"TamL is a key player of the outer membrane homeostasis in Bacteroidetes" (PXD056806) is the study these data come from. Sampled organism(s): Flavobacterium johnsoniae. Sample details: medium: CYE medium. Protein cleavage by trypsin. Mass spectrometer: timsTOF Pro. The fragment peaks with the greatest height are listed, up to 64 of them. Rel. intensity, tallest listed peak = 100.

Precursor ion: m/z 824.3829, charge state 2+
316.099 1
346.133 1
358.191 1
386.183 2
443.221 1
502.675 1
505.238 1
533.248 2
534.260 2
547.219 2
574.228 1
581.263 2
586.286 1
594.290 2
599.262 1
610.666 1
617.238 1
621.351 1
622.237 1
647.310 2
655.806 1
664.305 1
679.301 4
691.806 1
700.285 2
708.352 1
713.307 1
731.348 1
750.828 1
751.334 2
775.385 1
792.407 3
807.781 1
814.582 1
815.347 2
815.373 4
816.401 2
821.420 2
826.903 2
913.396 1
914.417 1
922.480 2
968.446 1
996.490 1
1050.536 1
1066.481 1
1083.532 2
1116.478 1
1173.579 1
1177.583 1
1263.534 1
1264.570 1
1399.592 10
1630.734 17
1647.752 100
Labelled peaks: 621.35 [y5]; 792.41 [y7 +GN]; 996.49 [y9 +GF]; 1083.53 [y10 +S]; 731.35 [y14++]; 751.33 [b15++]; 775.39 [y7-NH3]; 547.22 [b6-H2O]; 815.37 [p-H2O++]; 1647.75 [p]
Top hit: EGGSFSSGFGNGRNFK (prob. 90%)
Error: +4.6 ppm
Bond coverage: 6 of 15
Taxon: Flavobacterium johnsoniae